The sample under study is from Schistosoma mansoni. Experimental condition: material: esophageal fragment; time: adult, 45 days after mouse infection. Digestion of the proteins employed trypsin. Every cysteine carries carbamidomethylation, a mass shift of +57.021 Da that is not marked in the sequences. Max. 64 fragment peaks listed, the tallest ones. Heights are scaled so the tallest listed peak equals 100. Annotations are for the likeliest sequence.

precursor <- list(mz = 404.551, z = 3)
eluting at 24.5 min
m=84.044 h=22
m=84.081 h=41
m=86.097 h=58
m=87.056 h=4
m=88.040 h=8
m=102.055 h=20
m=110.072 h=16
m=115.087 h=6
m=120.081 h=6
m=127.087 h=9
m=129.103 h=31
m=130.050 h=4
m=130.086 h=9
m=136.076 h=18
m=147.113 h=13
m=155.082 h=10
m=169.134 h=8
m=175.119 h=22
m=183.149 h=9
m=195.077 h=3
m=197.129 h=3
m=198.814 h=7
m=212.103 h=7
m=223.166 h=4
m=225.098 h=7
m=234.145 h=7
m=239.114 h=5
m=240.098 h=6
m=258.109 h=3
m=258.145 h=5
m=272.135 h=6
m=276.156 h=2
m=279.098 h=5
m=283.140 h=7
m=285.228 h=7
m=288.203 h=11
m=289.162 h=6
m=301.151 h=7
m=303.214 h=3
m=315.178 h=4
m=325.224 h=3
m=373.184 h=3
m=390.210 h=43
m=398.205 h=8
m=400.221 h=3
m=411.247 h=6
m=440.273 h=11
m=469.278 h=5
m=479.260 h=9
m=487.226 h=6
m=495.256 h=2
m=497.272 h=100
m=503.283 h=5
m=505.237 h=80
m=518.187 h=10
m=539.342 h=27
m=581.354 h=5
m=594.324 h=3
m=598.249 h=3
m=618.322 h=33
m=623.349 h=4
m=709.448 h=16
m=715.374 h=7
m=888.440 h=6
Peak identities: [(84.081, "immonium K-NH3"), (86.097, "immonium L/I"), (87.056, "immonium N"), (88.040, "a1"), (169.134, "int. PV-CO"), (175.119, "y1"), (197.129, "int. PV"), (272.135, "y2-NH3"), (283.140, "b3-H2O"), (289.162, "y2"), (301.151, "b3"), (325.224, "int. KPV"), (373.184, "y3-NH3"), (390.210, "y3"), (398.205, "b4"), (469.278, "a5"), (479.260, "b5-H2O"), (487.226, "y4-H2O"), (497.272, "b5"), (505.237, "y4"), (594.324, "b6"), (618.322, "y5"), (715.374, "y6")]
Match: DGKPVPLDTNR
Estimated probability: 0.99
Other contenders: none
Chemical formula: C51H86N16O18
Theoretical neutral mass: 1210.6306 Da
Intensity explained: 57%
Cleavages seen: 8 of 10
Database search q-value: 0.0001
Neutral mass: 1210.631 Da